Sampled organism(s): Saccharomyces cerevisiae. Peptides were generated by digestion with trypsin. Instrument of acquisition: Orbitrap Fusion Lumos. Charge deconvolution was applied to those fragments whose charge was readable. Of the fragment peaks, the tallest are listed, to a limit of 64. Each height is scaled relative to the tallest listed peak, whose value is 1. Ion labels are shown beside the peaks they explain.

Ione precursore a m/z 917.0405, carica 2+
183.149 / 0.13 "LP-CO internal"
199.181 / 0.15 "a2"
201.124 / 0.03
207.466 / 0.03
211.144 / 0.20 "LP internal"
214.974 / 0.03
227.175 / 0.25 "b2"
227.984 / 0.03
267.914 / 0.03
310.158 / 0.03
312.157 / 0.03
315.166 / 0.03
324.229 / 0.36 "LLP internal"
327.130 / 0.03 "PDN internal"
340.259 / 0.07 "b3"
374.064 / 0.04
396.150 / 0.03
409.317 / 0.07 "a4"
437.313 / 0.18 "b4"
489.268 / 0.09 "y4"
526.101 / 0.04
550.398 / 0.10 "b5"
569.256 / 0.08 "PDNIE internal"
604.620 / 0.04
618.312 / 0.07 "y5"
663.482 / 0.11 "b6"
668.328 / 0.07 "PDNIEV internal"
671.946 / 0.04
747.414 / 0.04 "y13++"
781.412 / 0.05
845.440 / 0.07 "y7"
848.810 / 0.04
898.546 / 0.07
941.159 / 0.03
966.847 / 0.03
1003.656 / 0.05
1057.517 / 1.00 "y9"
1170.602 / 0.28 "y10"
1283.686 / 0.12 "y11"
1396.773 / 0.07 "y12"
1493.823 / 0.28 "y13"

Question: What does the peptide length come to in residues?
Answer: Number of residues: 16.

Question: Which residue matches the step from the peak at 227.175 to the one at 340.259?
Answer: gap=113.084; residue=leucine or isoleucine (L/I); residue mass=113.084

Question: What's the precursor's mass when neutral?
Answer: Mass (neutral) 1832.066 Da, computed as (m/z − 1.00728) × 2.

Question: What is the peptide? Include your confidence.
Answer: ILLPLLLPDNIEVQDK
Match confidence: 99%

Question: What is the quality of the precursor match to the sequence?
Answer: The calculated m/z equals 917.0402; accordingly, the error equals +0.3 ppm.

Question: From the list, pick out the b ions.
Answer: b2, b3, b4, b5 and b6.

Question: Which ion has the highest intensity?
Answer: For m/z 1057.517, the assignment is y9: the last 9 residues (PDNIEVQDK), charge 1+.